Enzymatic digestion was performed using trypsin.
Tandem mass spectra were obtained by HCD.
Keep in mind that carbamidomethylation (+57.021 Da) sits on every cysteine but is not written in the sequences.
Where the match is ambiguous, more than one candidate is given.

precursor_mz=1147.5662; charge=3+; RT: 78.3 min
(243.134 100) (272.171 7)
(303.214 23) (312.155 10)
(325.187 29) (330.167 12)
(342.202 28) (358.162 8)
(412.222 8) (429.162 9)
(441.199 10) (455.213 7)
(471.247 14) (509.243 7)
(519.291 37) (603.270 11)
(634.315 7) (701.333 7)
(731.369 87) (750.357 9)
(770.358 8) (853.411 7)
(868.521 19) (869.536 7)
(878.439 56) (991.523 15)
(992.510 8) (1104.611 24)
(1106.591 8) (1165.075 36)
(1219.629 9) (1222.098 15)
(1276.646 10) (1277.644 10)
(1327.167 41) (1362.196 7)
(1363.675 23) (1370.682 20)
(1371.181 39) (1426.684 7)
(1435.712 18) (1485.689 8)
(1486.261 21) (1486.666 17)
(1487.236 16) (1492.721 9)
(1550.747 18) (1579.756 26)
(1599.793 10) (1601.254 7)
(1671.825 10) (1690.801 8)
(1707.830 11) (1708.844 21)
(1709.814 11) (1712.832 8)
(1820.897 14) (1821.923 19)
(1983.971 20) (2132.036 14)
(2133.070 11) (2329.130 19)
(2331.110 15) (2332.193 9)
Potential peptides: {"IEVETESPLNPTFYLQSESGDLIFPDTDRK": 0.99}
Monoisotopic mass: 3439.6671 Da
Error: +2.8 ppm
Measured neutral mass: 3439.677 Da
Peak annotations:
(243.134 100) [b2] (272.171 7) [none]
(303.214 23) [y2] (312.155 10) [int(VET-H2O)]
(325.187 29) [int(PLN)] (330.167 12) [int(VET)]
(342.202 28) [b3] (358.162 8) [int(EVE)]
(412.222 8) [int(SPLN)] (429.162 9) [int(PDTD)]
(441.199 10) [none] (455.213 7) [none]
(471.247 14) [b4] (509.243 7) [int(PTFY)]
(519.291 37) [y4] (603.270 11) [none]
(634.315 7) [y5] (701.333 7) [b6]
(731.369 87) [y6] (750.357 9) [none]
(770.358 8) [b7-H2O] (853.411 7) [none]
(868.521 19) [none] (869.536 7) [none]
(878.439 56) [y7] (991.523 15) [y8]
(992.510 8) [none] (1104.611 24) [y9]
(1106.591 8) [none] (1165.075 36) [y20^2]
(1219.629 9) [y10] (1222.098 15) [y21^2]
(1276.646 10) [y11] (1277.644 10) [y11 13C]
(1327.167 41) [y23^2] (1362.196 7) [none]
(1363.675 23) [y12] (1370.682 20) [y24^2]
(1371.181 39) [y24^2 13C] (1426.684 7) [y25-NH3^2]
(1435.712 18) [none] (1485.689 8) [none]
(1486.261 21) [none] (1486.666 17) [none]
(1487.236 16) [none] (1492.721 9) [y13]
(1550.747 18) [none] (1579.756 26) [y14]
(1599.793 10) [y28^2] (1601.254 7) [none]
(1671.825 10) [none] (1690.801 8) [y15-NH3]
(1707.830 11) [y15] (1708.844 21) [y15 13C]
(1709.814 11) [none] (1712.832 8) [none]
(1820.897 14) [y16] (1821.923 19) [none]
(1983.971 20) [y17] (2132.036 14) [none]
(2133.070 11) [none] (2329.130 19) [y20]
(2331.110 15) [none] (2332.193 9) [none]